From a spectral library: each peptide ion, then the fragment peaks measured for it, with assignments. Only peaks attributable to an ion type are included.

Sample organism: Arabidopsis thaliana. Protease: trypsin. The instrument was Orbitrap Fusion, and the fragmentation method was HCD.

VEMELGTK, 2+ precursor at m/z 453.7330
86.096	16	imm L/I
102.055	23	imm E
129.102	12	y1-H2O
130.086	17	y1-NH3
147.112	13	y1
201.123	100	a2
229.119	44	b2
248.161	18	y2
261.093	18	internal-EM
305.182	43	y3
418.266	49	y4
547.310	25	y5
678.349	86	y6
807.391	53	y7
Reliability: 99%